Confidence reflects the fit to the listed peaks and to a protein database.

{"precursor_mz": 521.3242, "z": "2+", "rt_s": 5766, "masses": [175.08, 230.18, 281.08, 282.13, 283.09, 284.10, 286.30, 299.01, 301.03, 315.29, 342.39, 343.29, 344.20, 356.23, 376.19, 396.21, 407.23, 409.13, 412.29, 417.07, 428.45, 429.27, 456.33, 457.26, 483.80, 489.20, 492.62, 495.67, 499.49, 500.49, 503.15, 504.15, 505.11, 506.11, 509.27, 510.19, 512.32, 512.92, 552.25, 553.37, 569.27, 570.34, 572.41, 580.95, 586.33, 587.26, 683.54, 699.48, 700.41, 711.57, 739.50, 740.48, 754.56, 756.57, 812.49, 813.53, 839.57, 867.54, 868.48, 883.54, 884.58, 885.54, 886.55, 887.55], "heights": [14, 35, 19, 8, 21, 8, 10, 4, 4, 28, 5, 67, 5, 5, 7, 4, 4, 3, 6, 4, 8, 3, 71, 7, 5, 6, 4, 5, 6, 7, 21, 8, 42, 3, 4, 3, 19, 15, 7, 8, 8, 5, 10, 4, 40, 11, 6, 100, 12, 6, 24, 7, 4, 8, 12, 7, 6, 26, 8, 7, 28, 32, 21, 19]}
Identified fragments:
y1 +R: 175.08
y6: 699.48
y7 +L: 812.49
b3 +ATG: 230.18
b4 +L: 343.29
b8: 754.56
b9 +I: 867.54
a4: 315.29
a9: 839.57
y6 M+1: 700.41
y7 M+1: 813.53
b9 M+1: 868.48
Ranked matches:
1. ATGLGIQLIR (confidence 65%)
2. ATGLIGQLIR (confidence 25%)
The peaks leave doubt about the order of one residue pair.
Neutral mass: 1040.634 Da

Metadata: Taxonomy: Homo sapiens. The sample: strain: SH-SY5Y; material: cell lysate; extract: streptavidin enrichment of probe-labelled proteins. The enzyme used for digestion was trypsin. Fragmentation was carried out by CID, with Orbitrap Fusion Lumos as the instrument. Fragments were measured at unit resolution, so match them within 0.5 m/z.